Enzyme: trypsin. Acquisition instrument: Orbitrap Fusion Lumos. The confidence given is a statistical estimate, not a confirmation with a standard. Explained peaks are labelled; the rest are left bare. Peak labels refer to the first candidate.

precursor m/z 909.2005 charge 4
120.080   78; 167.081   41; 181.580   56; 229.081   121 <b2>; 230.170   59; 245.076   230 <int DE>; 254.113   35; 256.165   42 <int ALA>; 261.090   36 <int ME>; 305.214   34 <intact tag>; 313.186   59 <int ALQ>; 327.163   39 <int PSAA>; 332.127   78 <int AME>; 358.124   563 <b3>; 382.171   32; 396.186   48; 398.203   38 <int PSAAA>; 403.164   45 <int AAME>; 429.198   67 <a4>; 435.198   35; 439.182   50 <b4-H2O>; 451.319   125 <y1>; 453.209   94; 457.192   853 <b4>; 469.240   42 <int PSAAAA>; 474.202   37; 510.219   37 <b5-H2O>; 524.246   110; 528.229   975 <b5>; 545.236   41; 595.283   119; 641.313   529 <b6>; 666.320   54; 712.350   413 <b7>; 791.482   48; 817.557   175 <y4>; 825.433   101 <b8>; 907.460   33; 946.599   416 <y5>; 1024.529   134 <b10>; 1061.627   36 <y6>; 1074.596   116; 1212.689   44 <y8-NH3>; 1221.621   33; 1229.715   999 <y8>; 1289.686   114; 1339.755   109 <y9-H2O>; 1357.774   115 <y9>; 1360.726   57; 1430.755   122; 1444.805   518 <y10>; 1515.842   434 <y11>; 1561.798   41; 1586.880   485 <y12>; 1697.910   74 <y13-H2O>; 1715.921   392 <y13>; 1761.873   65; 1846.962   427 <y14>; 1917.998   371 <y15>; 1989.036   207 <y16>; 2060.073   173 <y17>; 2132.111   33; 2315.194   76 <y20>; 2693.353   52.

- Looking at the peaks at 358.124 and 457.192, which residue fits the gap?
  Observed 99.068, residue mass 99.068, matched to valine (V).

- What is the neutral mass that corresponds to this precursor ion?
  3632.773 Da. Working: subtract the proton mass 1.00728 from the m/z, then multiply by 4.

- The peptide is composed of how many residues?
  Number of residues: 33.

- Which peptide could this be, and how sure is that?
  - (ac)-ADEVALALQAAGS(ph)PSAAAAMEAASQPADEPLRK(tmtpro) (strong)
- (ac)-ADEVALALQAAGSPS(ph)AAAAMEAASQPADEPLRK(tmtpro) (very weak)

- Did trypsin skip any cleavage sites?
  Missed cleavage count: 1; located after R32.

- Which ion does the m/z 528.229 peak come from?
  The ion b5 accounts for m/z 528.229: the first 5 residues (ADEVA), charge 1+.